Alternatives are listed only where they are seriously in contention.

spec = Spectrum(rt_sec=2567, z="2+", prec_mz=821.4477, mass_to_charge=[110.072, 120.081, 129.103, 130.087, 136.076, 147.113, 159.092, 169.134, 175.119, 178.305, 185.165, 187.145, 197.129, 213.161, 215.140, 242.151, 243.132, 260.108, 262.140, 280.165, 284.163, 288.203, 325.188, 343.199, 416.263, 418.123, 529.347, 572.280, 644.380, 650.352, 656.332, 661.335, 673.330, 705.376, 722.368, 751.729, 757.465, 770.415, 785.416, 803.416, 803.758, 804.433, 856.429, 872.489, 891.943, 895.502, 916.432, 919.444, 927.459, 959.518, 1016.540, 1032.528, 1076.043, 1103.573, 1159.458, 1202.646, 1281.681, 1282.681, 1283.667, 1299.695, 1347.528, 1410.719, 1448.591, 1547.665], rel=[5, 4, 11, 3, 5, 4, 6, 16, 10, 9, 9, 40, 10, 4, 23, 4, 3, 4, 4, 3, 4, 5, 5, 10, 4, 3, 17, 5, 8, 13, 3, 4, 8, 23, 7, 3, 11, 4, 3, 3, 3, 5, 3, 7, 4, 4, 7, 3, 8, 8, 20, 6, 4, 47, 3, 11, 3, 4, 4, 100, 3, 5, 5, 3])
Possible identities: {"TLQPVSGSDIDLQLR": 0.99}
Modified residues: none
Calculated mass: 1640.8733 Da
Share of listed intensity explained: 67%
Annotated peaks: 1299.695 y12+ | 1103.573 y10+ | 187.145 a2+ | 705.376 y13-H2O++ | 215.140 b2+ | 1016.540 y9+ | 529.347 y4+ | 650.352 y12++ | 757.465 y6+ | 1202.646 y11+ | 343.199 b3+ | 197.129 b2-H2O+ | 175.119 y1+ | 644.380 y5+ | 959.518 y8+ | 872.489 y7+ | 325.188 b3-H2O+ | 288.203 y2+ | 1410.719 y13-NH3+ | 770.415 b8+ | 242.151 int LQ | 284.163 int PVS | 1282.681 y12-H2O+ iso1 | 416.263 y3+ | 1281.681 y12-H2O+

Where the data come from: The protease used was trypsin. Fragmentation: HCD; instrument: Orbitrap Fusion Lumos.